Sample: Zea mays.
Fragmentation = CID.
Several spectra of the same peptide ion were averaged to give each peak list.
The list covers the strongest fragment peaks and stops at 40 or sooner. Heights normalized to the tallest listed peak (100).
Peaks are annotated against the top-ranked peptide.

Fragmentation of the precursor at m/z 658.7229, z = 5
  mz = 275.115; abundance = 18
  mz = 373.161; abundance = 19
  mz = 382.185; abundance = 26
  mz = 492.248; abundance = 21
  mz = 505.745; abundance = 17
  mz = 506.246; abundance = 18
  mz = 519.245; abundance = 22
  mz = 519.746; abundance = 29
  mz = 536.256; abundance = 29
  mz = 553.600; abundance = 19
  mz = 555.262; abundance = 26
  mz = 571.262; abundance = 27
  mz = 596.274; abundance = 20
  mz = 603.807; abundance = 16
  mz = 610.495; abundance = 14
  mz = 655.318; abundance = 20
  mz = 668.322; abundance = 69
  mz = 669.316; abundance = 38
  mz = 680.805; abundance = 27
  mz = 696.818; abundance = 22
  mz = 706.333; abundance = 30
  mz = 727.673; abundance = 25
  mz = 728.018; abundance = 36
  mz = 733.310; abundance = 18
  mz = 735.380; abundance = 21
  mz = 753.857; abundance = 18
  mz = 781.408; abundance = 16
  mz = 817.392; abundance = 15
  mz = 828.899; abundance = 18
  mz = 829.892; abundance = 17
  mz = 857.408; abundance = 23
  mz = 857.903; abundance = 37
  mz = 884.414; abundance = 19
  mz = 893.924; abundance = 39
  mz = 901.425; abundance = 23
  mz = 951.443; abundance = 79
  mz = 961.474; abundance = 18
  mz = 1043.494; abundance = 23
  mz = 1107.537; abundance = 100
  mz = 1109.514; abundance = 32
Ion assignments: 571.26 = y4+, 668.32 = y5+ +P, 781.41 = y6+ +L, 706.33 = y12++, 828.90 = y15++ +TGS, 857.41 = y16++ +G, 727.67 = y21+++, 382.19 = b3+ +MLH, 519.25 = b4+ +H, 901.43 = b8+, 519.75 = b9++ +H, 1109.51 = b10+ +A, 555.26 = b10++, 696.82 = b13++ +PGE, 817.39 = b16++ +IAG, 669.32 = y11-NH3++, 884.41 = y17-NH3++, 655.32 = p-NH3^5, 728.02 = y21+++ M+1, 857.90 = y16++ M+1
Hits: {"MLHHPDGIHAPGEIAGTGSGHEHGLLPHQMR": 0.90}
Chemical formula: C141H217N47O41S2 | Calculated mass: 3288.5782 Da | Residues whose order the peaks leave open: M1-H3, P5-I8, P11-E13, I14-A15, T17-S19, G20-L25, H28-R31